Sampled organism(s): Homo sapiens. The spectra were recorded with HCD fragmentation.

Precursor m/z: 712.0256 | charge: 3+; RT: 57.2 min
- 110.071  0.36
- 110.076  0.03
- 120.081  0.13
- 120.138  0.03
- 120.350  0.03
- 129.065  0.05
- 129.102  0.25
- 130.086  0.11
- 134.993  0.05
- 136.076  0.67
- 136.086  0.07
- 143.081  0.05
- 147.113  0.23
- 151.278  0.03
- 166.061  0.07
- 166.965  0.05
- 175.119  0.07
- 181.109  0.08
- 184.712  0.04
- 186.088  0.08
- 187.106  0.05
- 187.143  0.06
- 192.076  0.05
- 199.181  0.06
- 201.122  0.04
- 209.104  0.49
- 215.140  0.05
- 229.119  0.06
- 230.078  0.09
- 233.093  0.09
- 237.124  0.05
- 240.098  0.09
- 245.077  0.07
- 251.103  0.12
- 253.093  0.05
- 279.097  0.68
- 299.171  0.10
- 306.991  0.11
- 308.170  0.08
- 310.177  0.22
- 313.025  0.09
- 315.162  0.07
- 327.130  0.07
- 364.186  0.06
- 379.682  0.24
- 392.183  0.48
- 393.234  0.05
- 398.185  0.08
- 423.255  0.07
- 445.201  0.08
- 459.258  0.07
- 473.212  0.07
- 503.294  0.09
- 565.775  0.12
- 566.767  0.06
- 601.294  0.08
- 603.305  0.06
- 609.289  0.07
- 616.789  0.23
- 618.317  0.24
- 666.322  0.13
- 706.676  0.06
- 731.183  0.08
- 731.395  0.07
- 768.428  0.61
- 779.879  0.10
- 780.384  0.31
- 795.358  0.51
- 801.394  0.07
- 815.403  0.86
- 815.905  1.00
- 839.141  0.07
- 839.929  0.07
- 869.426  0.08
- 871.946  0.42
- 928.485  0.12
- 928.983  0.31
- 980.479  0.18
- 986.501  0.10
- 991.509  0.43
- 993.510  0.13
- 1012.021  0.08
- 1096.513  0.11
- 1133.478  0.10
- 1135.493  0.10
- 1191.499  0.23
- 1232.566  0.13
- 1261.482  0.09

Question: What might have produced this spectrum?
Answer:
1) YDLIANIVHDGKPSEGSYR: secure

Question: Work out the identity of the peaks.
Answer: 110.071 (immonium H), 136.076 (immonium Y), 175.119 (y1), 251.103 (a2), 279.097 (b2), 299.171 (internal IAN), 364.186 (a3), 392.183 (b3), 398.185 (y7(2+)), 616.789 (y11(2+)), 666.322 (y12(2+)), 779.879 (y14(2+)), 795.358 (y7), 815.403 (y15(2+)), 815.905 (y15(2+) iso1), 871.946 (y16(2+)), 928.485 (y17(2+)), 980.479 (y9), 1232.566 (y11)

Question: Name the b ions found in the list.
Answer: b2 and b3.

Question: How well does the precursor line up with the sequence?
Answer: Expected m/z 712.0236; deviation +2.8 ppm.

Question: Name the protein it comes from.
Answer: Ubiquitin carboxyl-terminal hydrolase 39 (USP39, Q53GS9), residues 497 to 515.